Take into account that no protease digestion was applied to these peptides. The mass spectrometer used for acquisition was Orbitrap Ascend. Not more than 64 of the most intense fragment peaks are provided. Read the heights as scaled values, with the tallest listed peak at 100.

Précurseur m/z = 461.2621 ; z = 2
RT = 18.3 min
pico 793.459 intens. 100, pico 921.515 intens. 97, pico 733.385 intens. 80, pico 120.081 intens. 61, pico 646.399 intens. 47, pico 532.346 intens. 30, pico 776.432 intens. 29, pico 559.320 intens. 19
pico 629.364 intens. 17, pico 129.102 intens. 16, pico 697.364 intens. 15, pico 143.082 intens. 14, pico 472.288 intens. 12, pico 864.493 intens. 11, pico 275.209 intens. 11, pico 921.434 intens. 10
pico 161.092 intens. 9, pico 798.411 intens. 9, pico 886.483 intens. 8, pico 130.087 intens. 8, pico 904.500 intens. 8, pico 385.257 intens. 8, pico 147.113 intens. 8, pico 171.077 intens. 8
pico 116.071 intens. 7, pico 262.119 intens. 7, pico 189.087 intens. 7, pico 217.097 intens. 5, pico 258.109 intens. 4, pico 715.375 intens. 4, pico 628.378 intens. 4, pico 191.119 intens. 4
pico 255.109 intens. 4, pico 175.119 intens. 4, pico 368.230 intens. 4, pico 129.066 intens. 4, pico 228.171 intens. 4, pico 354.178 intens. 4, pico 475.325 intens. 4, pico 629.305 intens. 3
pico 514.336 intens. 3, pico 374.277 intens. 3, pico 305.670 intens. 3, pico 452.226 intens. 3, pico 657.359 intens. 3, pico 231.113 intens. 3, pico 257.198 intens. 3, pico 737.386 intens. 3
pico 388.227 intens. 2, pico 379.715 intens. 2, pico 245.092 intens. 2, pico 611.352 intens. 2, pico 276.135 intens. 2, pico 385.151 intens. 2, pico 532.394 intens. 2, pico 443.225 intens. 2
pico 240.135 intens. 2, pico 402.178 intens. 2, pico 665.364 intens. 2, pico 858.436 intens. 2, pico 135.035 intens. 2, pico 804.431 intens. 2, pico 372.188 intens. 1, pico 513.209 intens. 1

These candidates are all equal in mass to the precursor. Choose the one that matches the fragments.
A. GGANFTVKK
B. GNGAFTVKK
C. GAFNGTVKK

Option C. Matches among the b and y ions: 5 for A, 5 for B and 9 for C.

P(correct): 0.99
Interpreted peaks:
ion	m/z
Imm-F	120.081
b2	129.066
y1-H2O	129.102
y1-NH3	130.087
y1	147.113
int. VK	228.171
y2-H2O	257.198
int. FN	262.119
y2	275.209
b3	276.135
int. NGTV	372.188
y3	374.277
y7-H2O^2	388.227
y4	475.325
y5-H2O	514.336
y5	532.346
y6-H2O	628.378
b7-H2O	629.305
y6-NH3	629.364
y7-NH3	776.432
y7	793.459
y8	864.493
precursor	921.515